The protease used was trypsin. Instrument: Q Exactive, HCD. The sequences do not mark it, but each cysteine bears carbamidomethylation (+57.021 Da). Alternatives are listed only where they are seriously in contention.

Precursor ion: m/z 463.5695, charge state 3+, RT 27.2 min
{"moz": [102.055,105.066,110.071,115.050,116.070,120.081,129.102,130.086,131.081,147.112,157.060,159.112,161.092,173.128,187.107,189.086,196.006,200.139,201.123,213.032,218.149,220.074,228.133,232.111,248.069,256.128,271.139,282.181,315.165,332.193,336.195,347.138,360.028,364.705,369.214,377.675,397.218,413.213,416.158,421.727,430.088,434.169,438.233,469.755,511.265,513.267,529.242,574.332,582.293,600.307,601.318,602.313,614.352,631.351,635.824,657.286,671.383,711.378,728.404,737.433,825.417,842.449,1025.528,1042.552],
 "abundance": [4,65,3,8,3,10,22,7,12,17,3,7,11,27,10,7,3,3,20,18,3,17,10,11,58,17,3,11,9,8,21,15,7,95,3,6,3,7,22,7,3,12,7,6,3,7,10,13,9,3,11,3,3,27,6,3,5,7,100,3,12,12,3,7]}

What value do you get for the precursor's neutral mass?
Using (m/z − 1.00728) × 3, the mass is 1387.687 Da.

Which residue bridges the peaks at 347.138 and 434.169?
Spacing 87.031 -> serine (S), residue mass 87.032.

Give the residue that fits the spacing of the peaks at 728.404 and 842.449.
A gap of 114.045 fits asparagine (N), residue mass 114.043.

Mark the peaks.
147.112 = y1 | 218.149 = y2 | 332.193 = y3 | 574.332 = y4 | 631.351 = y5 | 728.404 = y6 | 364.705 = y6^2+ | 842.449 = y7 | 421.727 = y7^2+ | 1042.552 = y9 | 248.069 = b2 | 347.138 = b3 | 434.169 = b4 | 129.102 = y1-18 | 130.086 = y1-17 | 200.139 = y2-18 | 201.123 = y2-17 | 315.165 = y3-17 | 711.378 = y6-17 | 825.417 = y7-17 | 413.213 = y7-17^2+ | 469.755 = y8-17^2+ | 1025.528 = y9-17 | 513.267 = y9-17^2+ | 416.158 = b4-18 | 529.242 = b5-18 | 220.074 = a2 | 159.112 = int. VS-28 | 187.107 = int. VS | 228.133 = int. LN | 397.218 = int. PGK[GG] | 511.265 = int. NPGK[GG]

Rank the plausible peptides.
1) SCVSLNPGK[GG]NAK (99%)

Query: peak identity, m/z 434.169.
m/z 434.169 represents b4, namely the first 4 residues (SCVS), charge 1+.

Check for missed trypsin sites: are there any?
Zero missed sites.